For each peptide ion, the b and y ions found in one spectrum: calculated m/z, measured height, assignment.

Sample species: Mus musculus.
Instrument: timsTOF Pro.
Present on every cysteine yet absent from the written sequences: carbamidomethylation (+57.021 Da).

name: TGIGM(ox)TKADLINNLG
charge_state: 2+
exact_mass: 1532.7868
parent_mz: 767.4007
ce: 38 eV
Mz: [303.166,417.209,476.217,577.265,705.360,758.404,829.441,891.424,957.536,1004.508,1058.584]
rel_int: [73,40,51,97,57,28,36,43,76,13,100]
ion: ["y3","y4","b5","b6","b7","y7","y8","b9","y9","b10","y10"]

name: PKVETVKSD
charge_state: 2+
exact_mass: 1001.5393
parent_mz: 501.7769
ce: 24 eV
Mz: [325.223,349.172,448.240,454.266,549.288,555.314,654.382,678.330,777.399,782.477,905.494]
rel_int: [41,32,30,27,19,28,42,42,100,51,28]
ion: ["b3","y3","y4","b4","y5","b5","b6","y6","y7","b7","y8"]

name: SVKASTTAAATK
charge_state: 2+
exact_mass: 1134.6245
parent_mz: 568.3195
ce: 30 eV
Mz: [315.203,461.272,562.320,574.320,663.367,675.367,746.404,750.399,817.441,821.436]
rel_int: [100,48,51,25,51,18,64,74,13,50]
ion: ["b3","y5","y6","b6","y7","b7","b8","y8","b9","y9"]

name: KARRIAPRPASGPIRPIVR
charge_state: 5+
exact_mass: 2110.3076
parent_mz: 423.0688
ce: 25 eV
Mz: [425.785,484.324,497.811,533.330,581.856,631.384]
rel_int: [88,100,22,50,77,88]
ion: ["y7 2+","y4","y9 2+","y10 2+","y11 2+","b12 2+"]

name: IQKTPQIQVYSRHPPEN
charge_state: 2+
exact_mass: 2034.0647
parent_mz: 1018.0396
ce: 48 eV
Mz: [370.245,456.209,471.293,593.268,696.404,749.369,809.488,836.401,937.547,999.464,1036.615,1098.533]
rel_int: [100,50,47,54,54,52,33,50,82,43,44,24]
ion: ["b3","y4","b4","y5","b6","y6","b7","y7","b8","y8","b9","y9"]

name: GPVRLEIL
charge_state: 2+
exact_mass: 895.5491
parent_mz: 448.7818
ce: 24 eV
Mz: [374.229,410.251,523.335,643.414,652.378,742.482,765.462]
rel_int: [69,15,55,41,100,8,57]
ion: ["y3","b4","b5","y5","b6","y6","b7"]

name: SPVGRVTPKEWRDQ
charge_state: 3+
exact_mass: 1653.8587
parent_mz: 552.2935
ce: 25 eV
Mz: [298.679,349.203,418.204,431.214,461.777,479.741,497.283,526.298,530.265,579.799,596.352,604.284,619.338,657.849,686.360,697.389,697.399,733.326,735.894,754.902,784.421,861.421,922.547,958.474,1059.522]
rel_int: [91,55,19,21,62,100,38,57,42,38,26,54,37,25,55,35,52,83,83,38,45,24,25,22,28]
ion: ["b6 2+","b7 2+","y3","y6 2+","b9 2+","y7 2+","b5","b10 2+","y8 2+","y9 2+","b6","y4","b11 2+","y10 2+","y11 2+","b12 2+","b7","y5","y12 2+","b13 2+","y13 2+","y6","b9","y7","y8"]

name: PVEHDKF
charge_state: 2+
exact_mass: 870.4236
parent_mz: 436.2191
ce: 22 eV
Mz: [409.208,546.267,578.257,675.310,706.352,774.378]
rel_int: [100,63,49,90,16,15]
ion: ["y3","y4","b5","y5","b6","y6"]

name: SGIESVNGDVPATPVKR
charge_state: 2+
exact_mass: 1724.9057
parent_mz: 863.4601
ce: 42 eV
Mz: [474.219,499.335,687.331,768.473,859.379,867.541,1039.589]
rel_int: [49,27,100,61,57,51,44]
ion: ["b5","y4","b7","y7","b9","y8","y10"]

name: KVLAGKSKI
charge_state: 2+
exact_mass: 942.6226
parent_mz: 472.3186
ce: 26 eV
Mz: [347.229,412.292,475.324,532.345,603.382,716.466,812.535,815.535]
rel_int: [74,54,83,100,83,79,49,41]
ion: ["y3","b4","y4","y5","y6","y7","b8","y8"]

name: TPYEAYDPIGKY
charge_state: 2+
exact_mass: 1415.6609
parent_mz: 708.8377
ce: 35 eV
Mz: [362.171,367.198,491.214,562.251,577.334,692.361,725.314,840.341,855.425,926.462,937.394,1050.478,1055.504]
rel_int: [28,25,27,38,100,72,31,33,22,6,28,34,35]
ion: ["b3","y3","b4","b5","y5","y6","b6","b7","y7","y8","b8","b9","y9"]